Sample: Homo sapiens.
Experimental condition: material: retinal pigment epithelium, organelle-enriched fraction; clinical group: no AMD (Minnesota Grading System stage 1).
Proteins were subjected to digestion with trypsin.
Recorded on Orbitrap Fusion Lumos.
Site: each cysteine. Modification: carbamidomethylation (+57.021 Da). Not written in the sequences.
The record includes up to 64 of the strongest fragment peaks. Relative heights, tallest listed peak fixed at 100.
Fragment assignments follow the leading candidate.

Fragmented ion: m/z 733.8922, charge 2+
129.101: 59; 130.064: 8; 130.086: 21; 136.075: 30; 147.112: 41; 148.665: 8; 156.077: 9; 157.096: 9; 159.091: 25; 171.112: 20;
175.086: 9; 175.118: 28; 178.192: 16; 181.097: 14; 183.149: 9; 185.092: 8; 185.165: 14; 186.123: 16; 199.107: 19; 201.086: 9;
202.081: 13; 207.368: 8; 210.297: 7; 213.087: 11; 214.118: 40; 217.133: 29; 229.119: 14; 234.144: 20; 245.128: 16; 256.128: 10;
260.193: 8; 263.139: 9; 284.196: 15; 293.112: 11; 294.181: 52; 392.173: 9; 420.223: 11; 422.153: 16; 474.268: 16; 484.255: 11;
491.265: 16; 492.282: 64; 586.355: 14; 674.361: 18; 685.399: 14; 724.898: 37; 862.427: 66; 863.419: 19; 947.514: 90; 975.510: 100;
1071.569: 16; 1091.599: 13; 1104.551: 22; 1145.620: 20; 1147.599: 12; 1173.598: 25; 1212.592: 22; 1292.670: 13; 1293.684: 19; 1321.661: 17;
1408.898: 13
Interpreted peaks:
| m/z | ion |
|---|---|
| 147.112 | y1 |
| 294.181 | y2 |
| 492.282 | y4 |
| 1147.599 | y11 |
| 674.361 | b6 |
| 862.427 | b8 |
| 975.510 | b9 |
| 1173.598 | b11 |
| 129.101 | y1-H2O |
| 130.086 | y1-NH3 |
| 474.268 | y4-H2O |
| 1292.670 | y12-H2O |
| 947.514 | a9 |
| 1145.620 | a11 |
| 724.898 | parent-H2O++ |
| 136.075 | imm(Y) |
| 1293.684 | y12-H2O isotope |
Rank 1: RYPLSGMGLPTFK, 0.99
Formula: C68H107N17O17S
Calculated monoisotopic mass: 1465.7752 Da
Precursor mass error: -3.6 ppm
Intensity explained: 51%
Protein: Alkyldihydroxyacetonephosphate synthase, peroxisomal (AGPS, O00116)
Residues: 117-129
Measured neutral mass: 1465.770 Da
Residues the ladder does not order: R1-Y2, P3-G6, M7-G8, P10-T11